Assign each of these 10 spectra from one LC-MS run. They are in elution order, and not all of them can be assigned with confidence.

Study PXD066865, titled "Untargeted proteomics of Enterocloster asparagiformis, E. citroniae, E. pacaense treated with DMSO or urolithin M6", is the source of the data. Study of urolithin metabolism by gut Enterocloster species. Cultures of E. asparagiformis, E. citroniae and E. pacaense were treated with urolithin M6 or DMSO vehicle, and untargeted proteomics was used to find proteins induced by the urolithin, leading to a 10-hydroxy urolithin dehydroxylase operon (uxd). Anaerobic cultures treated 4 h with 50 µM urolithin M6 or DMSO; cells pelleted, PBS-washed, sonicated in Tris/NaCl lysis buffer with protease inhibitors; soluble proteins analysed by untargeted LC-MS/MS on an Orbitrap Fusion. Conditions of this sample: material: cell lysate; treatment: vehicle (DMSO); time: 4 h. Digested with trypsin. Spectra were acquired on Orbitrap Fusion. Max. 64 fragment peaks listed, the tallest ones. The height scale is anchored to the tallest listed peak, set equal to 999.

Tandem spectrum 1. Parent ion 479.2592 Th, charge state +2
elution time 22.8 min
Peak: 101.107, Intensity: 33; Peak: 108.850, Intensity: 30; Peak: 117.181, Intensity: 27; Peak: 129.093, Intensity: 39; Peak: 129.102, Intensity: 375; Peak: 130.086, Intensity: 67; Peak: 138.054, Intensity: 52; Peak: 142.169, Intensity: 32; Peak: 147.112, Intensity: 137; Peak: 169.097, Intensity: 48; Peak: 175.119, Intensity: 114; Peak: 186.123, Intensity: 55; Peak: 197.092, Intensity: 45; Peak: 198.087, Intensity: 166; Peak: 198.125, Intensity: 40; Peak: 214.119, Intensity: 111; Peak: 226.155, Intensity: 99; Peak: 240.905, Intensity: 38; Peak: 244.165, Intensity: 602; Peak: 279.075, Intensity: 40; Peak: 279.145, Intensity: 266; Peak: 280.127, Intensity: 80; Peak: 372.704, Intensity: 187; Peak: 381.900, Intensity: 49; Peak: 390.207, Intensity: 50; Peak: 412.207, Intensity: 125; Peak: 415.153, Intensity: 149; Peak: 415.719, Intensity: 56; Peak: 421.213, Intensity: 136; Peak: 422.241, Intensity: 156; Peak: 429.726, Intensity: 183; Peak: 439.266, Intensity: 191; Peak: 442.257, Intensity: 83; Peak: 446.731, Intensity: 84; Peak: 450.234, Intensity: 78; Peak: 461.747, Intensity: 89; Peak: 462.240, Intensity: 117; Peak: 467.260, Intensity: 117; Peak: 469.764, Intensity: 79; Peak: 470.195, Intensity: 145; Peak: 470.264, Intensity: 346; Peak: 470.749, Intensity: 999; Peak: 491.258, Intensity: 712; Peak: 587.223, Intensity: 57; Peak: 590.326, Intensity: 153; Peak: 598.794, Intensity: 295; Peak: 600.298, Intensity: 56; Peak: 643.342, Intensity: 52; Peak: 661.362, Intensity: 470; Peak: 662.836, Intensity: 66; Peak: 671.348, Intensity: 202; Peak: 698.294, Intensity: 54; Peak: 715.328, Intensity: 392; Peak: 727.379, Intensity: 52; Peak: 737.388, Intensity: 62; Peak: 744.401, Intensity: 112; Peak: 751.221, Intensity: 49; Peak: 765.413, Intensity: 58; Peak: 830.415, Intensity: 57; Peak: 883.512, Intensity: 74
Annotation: no ion series assigned
Best match: no reliable match

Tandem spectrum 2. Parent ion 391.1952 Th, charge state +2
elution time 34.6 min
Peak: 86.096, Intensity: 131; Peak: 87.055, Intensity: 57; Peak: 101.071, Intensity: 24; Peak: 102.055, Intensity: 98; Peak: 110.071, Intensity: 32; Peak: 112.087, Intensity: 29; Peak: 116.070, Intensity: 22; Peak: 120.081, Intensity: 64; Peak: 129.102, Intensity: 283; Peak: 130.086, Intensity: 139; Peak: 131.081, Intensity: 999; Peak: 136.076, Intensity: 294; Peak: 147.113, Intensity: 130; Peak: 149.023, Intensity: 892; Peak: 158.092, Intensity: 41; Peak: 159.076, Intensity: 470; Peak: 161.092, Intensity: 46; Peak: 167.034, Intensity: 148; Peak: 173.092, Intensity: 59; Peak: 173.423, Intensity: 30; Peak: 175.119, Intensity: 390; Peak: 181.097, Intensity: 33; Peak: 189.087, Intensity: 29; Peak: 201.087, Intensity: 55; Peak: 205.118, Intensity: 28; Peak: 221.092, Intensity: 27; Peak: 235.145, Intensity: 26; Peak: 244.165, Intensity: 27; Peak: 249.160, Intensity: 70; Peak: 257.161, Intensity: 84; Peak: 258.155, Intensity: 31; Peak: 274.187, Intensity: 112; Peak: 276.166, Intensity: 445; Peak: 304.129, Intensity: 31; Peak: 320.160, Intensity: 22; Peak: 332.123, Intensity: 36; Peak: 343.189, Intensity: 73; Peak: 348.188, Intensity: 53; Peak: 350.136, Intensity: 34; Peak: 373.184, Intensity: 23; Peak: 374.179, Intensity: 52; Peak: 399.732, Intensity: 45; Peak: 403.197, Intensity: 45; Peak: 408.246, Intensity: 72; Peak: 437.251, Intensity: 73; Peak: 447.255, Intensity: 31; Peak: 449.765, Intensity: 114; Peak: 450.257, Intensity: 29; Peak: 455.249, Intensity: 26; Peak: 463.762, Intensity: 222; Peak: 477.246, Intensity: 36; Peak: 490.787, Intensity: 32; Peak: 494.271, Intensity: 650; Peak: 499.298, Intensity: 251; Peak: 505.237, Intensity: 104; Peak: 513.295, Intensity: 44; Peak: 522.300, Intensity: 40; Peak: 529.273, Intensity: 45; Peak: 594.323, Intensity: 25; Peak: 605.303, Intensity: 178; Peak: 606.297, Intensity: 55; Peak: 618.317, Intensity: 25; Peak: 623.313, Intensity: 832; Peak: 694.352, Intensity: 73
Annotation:
175.119: y1
274.187: y2
437.251: y3
494.271: y4
623.313: y5
694.352: y6
159.076: b2
158.092: y1-NH3
257.161: y2-NH3
477.246: y4-NH3
605.303: y5-H2O
131.081: a2
173.092: int. AE-CO
201.087: int. AE
221.092: int. GY
320.160: int. GYV
332.123: int. EGY-H2O
350.136: int. EGY
102.055: imm E
112.087: imm R-NH3
136.076: imm Y
Best match: SAEGYVR [98%]

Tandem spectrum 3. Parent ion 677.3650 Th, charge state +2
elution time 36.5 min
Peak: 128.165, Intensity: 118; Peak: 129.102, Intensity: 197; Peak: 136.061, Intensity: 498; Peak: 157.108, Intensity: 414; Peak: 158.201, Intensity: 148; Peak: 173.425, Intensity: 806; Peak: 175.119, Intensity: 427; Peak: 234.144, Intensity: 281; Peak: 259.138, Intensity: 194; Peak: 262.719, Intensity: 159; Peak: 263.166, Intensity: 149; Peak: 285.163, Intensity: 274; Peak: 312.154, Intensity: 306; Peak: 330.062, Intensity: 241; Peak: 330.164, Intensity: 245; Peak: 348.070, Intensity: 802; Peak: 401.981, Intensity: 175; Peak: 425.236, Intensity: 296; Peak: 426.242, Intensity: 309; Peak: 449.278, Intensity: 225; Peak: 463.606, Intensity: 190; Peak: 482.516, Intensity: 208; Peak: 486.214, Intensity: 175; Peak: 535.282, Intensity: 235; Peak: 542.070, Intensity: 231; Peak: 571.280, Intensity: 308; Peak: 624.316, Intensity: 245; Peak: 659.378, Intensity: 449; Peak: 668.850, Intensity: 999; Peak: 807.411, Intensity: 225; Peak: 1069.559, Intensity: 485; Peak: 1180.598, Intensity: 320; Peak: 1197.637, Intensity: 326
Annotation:
175.119: y1
1069.559: y10
535.282: y10^2
1197.637: y11
285.163: b2
807.411: b7
157.108: y1-H2O
259.138: y2-NH3
1180.598: y11-NH3
668.850: precursor-NH3^2
Best match: RQPPAQESALTR [85%]

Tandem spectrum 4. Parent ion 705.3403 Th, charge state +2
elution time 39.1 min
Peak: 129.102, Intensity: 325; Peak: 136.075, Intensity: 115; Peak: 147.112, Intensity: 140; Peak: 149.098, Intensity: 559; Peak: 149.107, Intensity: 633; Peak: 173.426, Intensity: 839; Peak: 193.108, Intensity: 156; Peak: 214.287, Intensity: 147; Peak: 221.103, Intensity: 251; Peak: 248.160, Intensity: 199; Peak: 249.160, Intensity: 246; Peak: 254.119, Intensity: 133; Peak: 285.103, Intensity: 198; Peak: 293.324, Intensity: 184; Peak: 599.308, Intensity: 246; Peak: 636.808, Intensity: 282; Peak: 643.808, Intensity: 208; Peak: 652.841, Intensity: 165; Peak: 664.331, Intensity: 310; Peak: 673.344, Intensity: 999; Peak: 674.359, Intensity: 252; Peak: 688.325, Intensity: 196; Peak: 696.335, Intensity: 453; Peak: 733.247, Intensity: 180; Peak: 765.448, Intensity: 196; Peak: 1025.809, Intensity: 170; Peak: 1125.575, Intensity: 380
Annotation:
147.112: y1
248.160: y2
765.448: y6
1125.575: y10
636.808: y11^2
285.103: b2
129.102: y1-H2O
221.103: b2-CH4SO
696.335: precursor-H2O^2
Best match: HM[+15.9949]TGSDFKEITK [90%]

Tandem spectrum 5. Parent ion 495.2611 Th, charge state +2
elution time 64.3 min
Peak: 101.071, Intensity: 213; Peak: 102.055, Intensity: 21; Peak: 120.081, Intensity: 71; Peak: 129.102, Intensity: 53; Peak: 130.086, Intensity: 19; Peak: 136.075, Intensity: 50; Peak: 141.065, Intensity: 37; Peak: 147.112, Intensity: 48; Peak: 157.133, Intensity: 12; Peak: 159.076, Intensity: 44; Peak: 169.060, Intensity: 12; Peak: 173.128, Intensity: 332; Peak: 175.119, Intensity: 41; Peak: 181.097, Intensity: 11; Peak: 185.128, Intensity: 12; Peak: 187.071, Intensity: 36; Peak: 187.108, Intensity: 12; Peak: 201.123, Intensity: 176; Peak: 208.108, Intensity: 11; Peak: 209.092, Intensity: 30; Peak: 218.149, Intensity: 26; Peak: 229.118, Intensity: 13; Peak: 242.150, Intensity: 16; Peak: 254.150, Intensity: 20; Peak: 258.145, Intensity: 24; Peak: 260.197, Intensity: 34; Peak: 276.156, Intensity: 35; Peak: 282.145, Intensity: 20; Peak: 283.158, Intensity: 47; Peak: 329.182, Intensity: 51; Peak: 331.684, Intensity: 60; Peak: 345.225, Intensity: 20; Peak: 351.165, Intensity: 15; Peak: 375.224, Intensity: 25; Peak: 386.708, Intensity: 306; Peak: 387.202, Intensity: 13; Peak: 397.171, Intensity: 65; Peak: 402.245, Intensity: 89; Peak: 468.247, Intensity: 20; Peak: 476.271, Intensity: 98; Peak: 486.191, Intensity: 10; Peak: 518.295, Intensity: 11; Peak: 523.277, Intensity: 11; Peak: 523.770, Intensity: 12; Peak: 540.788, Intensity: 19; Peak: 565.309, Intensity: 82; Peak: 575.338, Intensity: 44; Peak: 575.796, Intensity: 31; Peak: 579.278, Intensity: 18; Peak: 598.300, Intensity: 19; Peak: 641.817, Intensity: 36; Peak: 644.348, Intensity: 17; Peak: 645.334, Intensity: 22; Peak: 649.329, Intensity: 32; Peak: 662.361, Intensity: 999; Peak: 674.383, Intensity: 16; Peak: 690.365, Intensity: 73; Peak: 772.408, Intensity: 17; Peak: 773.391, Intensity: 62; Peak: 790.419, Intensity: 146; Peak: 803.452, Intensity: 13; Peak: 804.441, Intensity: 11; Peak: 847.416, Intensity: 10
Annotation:
147.112: y1
276.156: y2
375.224: y3
476.271: y4
575.338: y5
690.365: y6
803.452: y7
187.071: b2
129.102: y1-H2O
130.086: y1-NH3
258.145: y2-H2O
169.060: b2-H2O
282.145: b3-H2O
397.171: b4-H2O
102.055: a1
159.076: a2
Best match: EGLDVTVEK [90%]
Probably mixed in: SLQPYGGIR, charge 2, m/z 495.77; its peaks: y1 175.119, b2 201.123, b3 329.182, y3 345.225, y4 402.245, y5 565.309, y6 662.361, y7 790.419

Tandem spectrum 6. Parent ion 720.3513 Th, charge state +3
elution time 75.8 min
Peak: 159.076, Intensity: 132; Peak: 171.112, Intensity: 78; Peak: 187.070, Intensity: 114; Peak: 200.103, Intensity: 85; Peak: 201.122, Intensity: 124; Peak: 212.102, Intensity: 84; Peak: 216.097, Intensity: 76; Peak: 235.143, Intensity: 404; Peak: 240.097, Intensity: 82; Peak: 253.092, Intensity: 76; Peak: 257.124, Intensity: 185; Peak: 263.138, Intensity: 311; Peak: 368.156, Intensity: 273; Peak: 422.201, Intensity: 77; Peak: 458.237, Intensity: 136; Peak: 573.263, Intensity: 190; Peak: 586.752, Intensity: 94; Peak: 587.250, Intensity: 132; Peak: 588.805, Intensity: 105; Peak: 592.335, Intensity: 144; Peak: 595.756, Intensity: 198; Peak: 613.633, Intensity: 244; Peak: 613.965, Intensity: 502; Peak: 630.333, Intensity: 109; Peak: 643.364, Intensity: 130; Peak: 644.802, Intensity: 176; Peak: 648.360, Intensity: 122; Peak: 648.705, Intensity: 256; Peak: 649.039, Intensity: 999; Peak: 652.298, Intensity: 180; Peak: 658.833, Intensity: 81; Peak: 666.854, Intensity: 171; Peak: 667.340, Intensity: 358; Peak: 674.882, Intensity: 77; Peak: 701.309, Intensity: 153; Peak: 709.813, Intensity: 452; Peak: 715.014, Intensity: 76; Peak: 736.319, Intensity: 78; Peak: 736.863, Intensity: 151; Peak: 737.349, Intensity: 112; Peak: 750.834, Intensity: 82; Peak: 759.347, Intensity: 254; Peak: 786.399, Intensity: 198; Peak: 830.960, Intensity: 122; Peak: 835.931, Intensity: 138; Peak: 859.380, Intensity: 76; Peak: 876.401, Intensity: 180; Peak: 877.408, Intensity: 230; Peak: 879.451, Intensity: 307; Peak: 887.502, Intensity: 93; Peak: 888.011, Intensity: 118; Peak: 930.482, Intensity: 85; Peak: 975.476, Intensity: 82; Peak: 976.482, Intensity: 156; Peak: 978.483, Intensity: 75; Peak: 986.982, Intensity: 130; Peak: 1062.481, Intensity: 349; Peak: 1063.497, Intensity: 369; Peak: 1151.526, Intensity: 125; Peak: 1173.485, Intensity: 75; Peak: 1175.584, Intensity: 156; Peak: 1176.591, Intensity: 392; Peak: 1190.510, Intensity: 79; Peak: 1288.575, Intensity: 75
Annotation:
1151.526: y11
1288.575: y12
644.802: y12^2
736.863: y14^2
786.399: y15^2
835.931: y16^2
879.451: y17^2
986.982: y19^2
187.070: b2
978.483: y19-NH3^2
159.076: a2
Best match: GENTSVVAIHGNFDDAQTGVK [80%]

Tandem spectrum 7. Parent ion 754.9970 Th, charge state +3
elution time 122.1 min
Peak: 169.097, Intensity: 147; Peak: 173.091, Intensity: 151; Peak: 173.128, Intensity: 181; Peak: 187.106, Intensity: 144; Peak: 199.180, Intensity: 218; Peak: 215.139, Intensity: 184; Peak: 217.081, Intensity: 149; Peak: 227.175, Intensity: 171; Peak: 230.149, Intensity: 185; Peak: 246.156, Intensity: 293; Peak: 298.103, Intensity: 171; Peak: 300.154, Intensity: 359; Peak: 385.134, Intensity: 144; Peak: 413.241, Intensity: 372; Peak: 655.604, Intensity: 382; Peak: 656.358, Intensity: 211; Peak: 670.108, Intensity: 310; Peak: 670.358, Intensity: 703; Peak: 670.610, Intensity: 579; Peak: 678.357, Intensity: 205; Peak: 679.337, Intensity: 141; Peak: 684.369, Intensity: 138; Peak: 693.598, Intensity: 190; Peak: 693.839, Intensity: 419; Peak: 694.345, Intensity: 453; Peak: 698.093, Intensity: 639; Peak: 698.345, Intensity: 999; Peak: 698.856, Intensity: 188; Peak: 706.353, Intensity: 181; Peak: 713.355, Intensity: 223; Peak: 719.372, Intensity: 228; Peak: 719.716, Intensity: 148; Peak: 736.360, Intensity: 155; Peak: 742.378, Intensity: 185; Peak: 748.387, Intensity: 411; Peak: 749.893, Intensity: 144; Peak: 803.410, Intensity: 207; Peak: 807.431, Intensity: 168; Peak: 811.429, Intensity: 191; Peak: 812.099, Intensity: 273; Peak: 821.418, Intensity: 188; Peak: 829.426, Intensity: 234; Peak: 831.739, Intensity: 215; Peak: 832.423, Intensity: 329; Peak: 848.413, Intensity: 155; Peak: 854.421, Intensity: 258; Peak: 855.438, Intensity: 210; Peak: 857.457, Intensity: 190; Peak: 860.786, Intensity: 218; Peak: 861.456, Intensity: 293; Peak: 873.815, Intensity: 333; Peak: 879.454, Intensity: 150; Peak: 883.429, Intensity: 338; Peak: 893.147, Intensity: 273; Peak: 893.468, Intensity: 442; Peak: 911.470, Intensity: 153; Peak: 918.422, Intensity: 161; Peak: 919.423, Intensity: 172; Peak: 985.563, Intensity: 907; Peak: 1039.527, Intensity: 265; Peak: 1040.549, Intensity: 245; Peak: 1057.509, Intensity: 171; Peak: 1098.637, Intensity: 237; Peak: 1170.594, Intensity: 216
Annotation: no ion series assigned
Best match: unknown

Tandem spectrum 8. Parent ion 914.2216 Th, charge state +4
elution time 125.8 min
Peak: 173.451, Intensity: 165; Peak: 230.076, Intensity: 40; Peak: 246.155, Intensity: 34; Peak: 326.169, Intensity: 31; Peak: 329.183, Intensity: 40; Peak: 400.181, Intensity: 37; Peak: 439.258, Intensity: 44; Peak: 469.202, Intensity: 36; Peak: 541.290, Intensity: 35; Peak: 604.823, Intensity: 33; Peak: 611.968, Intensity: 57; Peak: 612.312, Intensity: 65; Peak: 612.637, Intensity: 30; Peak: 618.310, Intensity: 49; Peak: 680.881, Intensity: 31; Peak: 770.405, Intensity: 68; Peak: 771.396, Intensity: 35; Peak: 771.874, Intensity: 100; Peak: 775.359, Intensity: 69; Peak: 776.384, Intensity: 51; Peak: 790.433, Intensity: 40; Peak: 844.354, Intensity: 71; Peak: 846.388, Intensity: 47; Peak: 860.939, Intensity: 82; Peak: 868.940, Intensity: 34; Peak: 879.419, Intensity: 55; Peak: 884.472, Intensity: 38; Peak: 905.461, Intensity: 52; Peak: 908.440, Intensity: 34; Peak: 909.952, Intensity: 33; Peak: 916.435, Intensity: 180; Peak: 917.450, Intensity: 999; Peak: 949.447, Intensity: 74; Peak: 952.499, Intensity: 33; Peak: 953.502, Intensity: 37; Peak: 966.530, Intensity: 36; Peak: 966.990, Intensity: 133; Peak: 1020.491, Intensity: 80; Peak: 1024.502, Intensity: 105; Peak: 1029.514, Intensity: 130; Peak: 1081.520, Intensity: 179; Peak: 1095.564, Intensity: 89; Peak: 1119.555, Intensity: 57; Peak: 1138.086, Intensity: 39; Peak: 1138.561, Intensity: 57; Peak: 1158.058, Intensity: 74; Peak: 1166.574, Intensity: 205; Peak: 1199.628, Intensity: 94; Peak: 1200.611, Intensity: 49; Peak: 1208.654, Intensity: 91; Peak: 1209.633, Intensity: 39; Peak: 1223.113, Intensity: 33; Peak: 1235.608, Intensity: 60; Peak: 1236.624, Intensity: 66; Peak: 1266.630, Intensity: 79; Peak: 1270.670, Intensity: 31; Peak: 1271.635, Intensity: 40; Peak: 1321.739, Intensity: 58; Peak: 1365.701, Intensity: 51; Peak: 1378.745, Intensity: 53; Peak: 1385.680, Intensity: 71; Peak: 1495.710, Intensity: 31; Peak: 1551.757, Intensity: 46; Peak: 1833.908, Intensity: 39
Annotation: no ion series assigned
Best match: not identified
Some peaks fit a peptide that may have been co-isolated: VKEAGPSTPVEILGLNDVPNAGEVFVATESEKEAR, charge 4, m/z 913.97; its peaks: y2 246.155, b8 770.405, b10 966.530, y9 1020.491, b11 1095.564, b12 1208.654, y11 1266.630, b13 1321.739, y12 1365.701, y14 1551.757, y17 1833.908

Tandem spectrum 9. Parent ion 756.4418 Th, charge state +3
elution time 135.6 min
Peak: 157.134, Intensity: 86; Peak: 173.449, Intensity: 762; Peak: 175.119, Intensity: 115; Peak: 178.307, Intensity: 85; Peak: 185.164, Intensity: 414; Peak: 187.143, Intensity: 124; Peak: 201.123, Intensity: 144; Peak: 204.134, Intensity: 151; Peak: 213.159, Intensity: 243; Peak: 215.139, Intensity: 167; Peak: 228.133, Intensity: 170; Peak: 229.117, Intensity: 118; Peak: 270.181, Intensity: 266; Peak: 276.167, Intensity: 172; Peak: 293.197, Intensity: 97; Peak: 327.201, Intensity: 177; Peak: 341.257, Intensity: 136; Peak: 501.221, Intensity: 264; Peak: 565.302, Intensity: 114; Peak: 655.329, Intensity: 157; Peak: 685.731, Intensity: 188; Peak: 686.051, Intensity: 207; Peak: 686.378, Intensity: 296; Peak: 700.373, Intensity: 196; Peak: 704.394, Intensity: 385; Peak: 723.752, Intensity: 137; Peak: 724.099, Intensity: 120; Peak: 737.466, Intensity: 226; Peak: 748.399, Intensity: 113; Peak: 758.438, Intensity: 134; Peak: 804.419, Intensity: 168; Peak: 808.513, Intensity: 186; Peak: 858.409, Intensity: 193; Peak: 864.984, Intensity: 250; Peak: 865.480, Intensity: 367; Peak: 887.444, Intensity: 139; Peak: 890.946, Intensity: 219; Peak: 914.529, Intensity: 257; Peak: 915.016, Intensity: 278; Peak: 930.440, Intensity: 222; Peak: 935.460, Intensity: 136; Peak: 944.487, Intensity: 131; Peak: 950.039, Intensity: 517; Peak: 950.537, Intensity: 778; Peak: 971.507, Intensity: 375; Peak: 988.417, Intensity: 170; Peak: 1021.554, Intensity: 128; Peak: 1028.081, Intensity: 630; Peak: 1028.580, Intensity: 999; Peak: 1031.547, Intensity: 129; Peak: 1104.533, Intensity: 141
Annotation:
204.134: y2
864.984: y15^2
914.529: y16^2
950.039: y17^2
1028.081: y19^2
213.159: b2
270.181: b3
185.164: a2
228.133: int. GVA
327.201: int. GVAV
865.480: y15^2 13C
950.537: y17^2 13C
1028.580: y19^2 13C
Best match: VLGVAVVDGKWSIIRELVEGK [90%]

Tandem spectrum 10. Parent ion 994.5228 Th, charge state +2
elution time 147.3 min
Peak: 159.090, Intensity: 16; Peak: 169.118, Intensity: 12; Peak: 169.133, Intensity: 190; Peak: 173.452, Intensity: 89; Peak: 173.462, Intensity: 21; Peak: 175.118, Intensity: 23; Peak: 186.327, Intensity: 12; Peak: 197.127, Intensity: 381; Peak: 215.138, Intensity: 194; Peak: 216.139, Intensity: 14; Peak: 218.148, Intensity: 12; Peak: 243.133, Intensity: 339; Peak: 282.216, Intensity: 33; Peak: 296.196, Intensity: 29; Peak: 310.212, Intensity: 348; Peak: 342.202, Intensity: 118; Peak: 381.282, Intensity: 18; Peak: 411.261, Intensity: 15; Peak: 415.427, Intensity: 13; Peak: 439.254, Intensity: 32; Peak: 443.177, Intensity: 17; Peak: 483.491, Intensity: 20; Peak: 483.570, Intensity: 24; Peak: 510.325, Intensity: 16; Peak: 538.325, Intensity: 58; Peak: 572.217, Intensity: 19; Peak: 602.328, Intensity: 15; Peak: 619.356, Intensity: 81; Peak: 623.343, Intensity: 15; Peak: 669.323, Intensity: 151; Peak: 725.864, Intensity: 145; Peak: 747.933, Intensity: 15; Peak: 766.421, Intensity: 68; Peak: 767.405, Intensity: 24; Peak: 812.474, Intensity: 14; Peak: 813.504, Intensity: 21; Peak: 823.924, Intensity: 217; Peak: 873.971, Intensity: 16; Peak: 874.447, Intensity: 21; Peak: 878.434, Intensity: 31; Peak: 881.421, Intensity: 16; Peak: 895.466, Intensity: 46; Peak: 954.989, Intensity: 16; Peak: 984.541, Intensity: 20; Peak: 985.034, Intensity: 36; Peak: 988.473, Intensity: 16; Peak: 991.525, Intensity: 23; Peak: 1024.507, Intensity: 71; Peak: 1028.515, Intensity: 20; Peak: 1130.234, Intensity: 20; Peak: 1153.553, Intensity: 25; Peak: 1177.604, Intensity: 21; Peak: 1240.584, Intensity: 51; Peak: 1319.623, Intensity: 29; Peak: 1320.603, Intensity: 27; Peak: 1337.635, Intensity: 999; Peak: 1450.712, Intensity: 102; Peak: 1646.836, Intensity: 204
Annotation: no ion series assigned
Best match: unassigned